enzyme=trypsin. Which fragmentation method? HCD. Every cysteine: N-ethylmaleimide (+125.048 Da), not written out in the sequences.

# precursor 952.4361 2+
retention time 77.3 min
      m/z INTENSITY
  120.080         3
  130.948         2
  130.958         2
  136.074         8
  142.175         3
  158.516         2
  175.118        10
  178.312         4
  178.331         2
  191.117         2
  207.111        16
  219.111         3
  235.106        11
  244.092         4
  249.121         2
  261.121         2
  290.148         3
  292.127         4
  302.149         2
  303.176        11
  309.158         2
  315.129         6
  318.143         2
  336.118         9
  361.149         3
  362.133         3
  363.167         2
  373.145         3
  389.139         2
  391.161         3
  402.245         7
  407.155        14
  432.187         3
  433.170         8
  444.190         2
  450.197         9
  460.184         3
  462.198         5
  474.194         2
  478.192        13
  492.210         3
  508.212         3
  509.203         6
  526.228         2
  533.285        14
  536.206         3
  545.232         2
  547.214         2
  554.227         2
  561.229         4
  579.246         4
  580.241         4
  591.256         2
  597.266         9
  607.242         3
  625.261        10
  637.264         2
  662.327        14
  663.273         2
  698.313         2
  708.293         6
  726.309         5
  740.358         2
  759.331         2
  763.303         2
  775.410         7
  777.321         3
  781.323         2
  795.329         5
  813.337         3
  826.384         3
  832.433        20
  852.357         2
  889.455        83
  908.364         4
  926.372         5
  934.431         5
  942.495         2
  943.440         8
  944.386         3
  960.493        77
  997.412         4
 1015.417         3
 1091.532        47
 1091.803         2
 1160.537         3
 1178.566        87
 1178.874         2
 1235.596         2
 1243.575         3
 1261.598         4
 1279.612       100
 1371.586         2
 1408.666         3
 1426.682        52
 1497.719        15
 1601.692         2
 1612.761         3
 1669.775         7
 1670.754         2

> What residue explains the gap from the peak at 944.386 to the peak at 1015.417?
Gap of 71.031 observed, consistent with residue mass 71.037 for alanine (A).

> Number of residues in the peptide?
18 amino acid residues.

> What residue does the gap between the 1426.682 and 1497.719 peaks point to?
Observed 71.037, residue mass 71.037, matched to alanine (A).

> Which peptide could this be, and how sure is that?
{"AYGDAFTSMAGGLEMVQR": "99%"}

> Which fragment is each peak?
1279.61 y12 | 1178.57 y11 | 889.46 y8 | 960.49 y9 | 1426.68 y13 | 1091.53 y10 | 832.43 y7 | 207.11 a2 | 1497.72 y14 | 662.33 y5 | 533.29 y4 | 407.16 b4 | 478.19 b5 | 235.11 b2 | 303.18 y2 | 625.26 b6 | 175.12 y1 | 450.20 a5 | 597.27 a6 | 336.12 int. YGD | 136.07 imm(Y) | 943.44 precursor-H2O^2+ | 775.41 y6 | 1669.78 y16 | 402.25 y3 | 708.29 b7-H2O | 795.33 b8-H2O | 726.31 b7 | 926.37 b9-H2O | 997.41 b10-H2O | 1261.60 y12-H2O | 292.13 b3 | 244.09 int. GDA | 120.08 imm(F) | 813.34 b8 | 391.16 int. GDAF | 1015.42 b10 | 826.38 y16-H2O^2+ | 460.18 b5-H2O | 944.39 b9 | 1408.67 y13-H2O | 219.11 int. AF | 1371.59 b14 | 740.36 y14-H2O^2+ | 191.12 int. AF-CO | 1601.69 b16 | 698.31 a7 | 249.12 int. FT

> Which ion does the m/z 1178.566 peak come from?
For m/z 1178.566, the assignment is y11: the last 11 residues (SMAGGLEMVQR), charge 1+.

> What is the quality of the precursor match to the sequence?
Since the calculated m/z is 952.4375, the error works out to -1.5 ppm.